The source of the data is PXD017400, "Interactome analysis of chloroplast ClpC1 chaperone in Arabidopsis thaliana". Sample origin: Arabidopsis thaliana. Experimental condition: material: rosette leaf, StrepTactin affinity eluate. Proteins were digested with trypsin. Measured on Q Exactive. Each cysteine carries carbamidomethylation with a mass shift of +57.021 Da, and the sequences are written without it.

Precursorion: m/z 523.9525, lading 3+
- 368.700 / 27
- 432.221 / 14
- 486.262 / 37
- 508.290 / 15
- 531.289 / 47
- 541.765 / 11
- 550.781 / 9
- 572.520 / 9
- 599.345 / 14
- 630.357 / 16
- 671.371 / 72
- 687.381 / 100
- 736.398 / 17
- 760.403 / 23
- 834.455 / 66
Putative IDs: {"DIKIEHFGVVEQR": 0.99}
PTMs: none
Theoretical neutral mass: 1568.8311 Da
Precursor error: +2.9 ppm
Intensity explained: 93%
Bond coverage: 8 of 12
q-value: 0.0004
Marked peaks: 432.221 is y3+ | 531.289 is y4+ | 630.357 is y5+ | 687.381 is y6+ | 834.455 is y7+ | 486.262 is y8++ | 550.781 is y9++ | 671.371 is y11++ | 599.345 is b5+ | 736.398 is b6+ | 368.700 is b6++ | 541.765 is y9-H2O++ | 508.290 is internal KIEH